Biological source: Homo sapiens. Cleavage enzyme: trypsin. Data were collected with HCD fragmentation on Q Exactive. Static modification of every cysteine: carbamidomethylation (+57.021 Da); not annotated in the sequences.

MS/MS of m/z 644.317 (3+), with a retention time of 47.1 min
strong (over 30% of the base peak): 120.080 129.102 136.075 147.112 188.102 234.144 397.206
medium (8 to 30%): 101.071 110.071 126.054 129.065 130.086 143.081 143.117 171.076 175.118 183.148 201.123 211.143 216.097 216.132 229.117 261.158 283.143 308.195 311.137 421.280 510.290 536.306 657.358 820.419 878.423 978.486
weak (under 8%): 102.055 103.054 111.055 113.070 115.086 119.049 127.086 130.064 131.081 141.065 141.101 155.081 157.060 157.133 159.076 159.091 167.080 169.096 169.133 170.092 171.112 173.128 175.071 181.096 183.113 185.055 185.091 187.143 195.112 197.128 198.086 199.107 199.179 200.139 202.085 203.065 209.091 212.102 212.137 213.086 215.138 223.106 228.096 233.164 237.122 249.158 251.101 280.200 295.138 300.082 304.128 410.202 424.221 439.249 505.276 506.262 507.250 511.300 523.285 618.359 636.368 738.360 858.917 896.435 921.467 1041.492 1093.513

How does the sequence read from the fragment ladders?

A neutral mass of 1929.929 Da follows from the precursor at m/z 644.317 with charge 3+.

The y-ion series, read from the C-terminus, with a start of 19.018 (water plus a proton):
y1 147.112: +128.094 = K
y2 234.144: +87.032 = S
y3 397.206: +163.062 = Y
y4 510.290: +113.084 = L/I
y5 657.358: +147.068 = F
y6 820.419: +163.061 = Y
y7 921.467: +101.048 = T
y8 978.486: +57.019 = G
y9 1093.513: +115.027 = D
The last y ion falls 837.42 short of MH+, which corresponds to a stretch of undetermined residues

Starting from a proton (1.007), the b series reads from the N-terminus:
b2 216.097: +215.090 = a gap that fits N + T, or Q + S (order open)
b4 410.202: +194.105 = a gap consistent with P + P
b5 523.285: +113.083 = L/I
b6 636.368: +113.083 = L/I

The complement of y 1093.513 lies 202.06 from b 636.368: a gap that fits A + M, or D + S (order open)

What the steps support is [gap 215.090][gap 194.105]LL[gap 202.06]DGTYFLYSK; they leave the rest open. L is written for L/I.

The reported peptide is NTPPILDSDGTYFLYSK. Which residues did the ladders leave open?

The gap of 215.090 is NT, calculated 215.091.
The gap of 194.105 is PP, calculated 194.106.
The gap of 202.06 is DS, calculated 202.059.
Its calculated mass is 1929.936 Da, and the precursor gives 1929.929.

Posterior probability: 0.99
Annotated peaks: immonium F at 120.080, y1-18 at 129.102, y1-17 at 130.086, int(GT-28) at 131.081, immonium Y at 136.075, int(GT-18) at 141.065, y1 at 147.112, int(GT) at 159.076, int(DS-28) at 175.071, int(PI-28) at 183.148, int(DS-18) at 185.055, a2 at 188.102, int(PP) at 195.112, b2-18 at 198.086, y3^2+ at 199.107, int(LD-28) at 201.123, int(DS) at 203.065, int(PI) at 211.143, b2 at 216.097, y2-18 at 216.132, int(YS-28) at 223.106, int(LD) at 229.117, int(FL-28) at 233.164, y2 at 234.144, int(YS) at 251.101, int(FL) at 261.158, int(YF-28) at 283.143, b3-18 at 295.138, int(PPI) at 308.195, int(YF) at 311.137, y3 at 397.206, b4 at 410.202, int(PPIL) at 421.280, int(YFL) at 424.221, int(PILD) at 439.249, b5-18 at 505.276, b5-17 at 506.262, y4 at 510.290, b5 at 523.285, int(PPILD) at 536.306, b6-18 at 618.359, b6 at 636.368, y5 at 657.358, y6 at 820.419, y7 at 921.467, y8 at 978.486, y9 at 1093.513